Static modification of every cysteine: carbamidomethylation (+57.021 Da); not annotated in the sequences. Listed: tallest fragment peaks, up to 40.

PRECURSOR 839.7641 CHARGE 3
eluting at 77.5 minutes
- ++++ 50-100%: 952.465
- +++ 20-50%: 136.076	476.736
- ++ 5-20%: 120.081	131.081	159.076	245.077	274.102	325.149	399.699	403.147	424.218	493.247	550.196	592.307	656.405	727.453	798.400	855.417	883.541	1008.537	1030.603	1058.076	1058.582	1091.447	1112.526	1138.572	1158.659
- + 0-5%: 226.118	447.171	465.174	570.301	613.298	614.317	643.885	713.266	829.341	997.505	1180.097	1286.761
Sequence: SADEVDDSAVELKQFGVAPLTVAR
Confidence in the match: fairly high, 90%
Could also be: none found
Modifications: none; Chemical formula: C109H177N29O39; Precursor error: -2.1 ppm; Order not shown by the fragments: S1-A2, D6-L12, G16-V17, P19-R24
Ion assignments:
- 656.405: y6
- 727.453: y7
- 883.541: y9
- 1030.603: y10
- 1158.659: y11
- 1286.761: y12
- 643.885: y12^2
- 1008.537: y19^2
- 1058.076: y20^2
- 1180.097: y22^2
- 159.076: b2
- 274.102: b3
- 403.147: b4
- 131.081: a2
- 120.081: immonium F
- 1058.582: y20^2 isotope
Another precursor seems to contribute: GSVHDFADFDANQDAEALYTAMK/3 at m/z 839.37, with y5 613.298, y9 997.505, b10 1091.447, y10 1112.526

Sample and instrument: The analysed material came from Rattus norvegicus. Sample details: material: decellularized polycaprolactone fiber reinforced biotube. The digest was prepared with trypsin. Run on Orbitrap Fusion, fragmented with HCD.